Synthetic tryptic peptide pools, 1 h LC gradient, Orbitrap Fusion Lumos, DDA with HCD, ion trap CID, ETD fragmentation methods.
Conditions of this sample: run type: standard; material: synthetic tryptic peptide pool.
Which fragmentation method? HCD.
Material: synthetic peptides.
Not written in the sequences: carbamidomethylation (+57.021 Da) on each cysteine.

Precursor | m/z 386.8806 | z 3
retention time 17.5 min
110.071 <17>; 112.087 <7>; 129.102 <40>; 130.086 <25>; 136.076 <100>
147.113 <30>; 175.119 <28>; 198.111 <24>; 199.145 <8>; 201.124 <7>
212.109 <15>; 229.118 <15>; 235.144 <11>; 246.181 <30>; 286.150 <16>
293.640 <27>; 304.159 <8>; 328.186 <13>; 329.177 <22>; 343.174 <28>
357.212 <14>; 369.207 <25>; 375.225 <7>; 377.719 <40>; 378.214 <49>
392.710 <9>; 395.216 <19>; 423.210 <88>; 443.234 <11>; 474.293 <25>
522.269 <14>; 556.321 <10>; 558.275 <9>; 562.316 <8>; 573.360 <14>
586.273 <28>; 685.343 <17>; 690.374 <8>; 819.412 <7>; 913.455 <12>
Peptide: REHYVVEVK - almost certain
Molecular formula: C52H83N15O15; Monoisotopic mass: 1157.6193 Da; Error: +0.6 ppm; Neutral mass: 1157.620 Da
Peak annotations: imm(Y) = 136.076, b3 = 423.210, y1-H2O = 129.102, y1 = 147.113, y2 = 246.181, b4 = 586.273, b5²⁺ = 343.174, b4²⁺ = 293.640, y4 = 474.293, y1-NH3 = 130.086, a3 = 395.216, imm(H) = 110.071, b5 = 685.343, b2 = 286.150, b3²⁺ = 212.109, internal VE = 229.118, y5 = 573.360, y3-H2O = 357.212, internal VVE = 328.186, b7 = 913.455, a4 = 558.275, b6²⁺ = 392.710, internal VV = 199.145, imm(R-NH3) = 112.087, y3 = 375.225, internal VE-CO = 201.124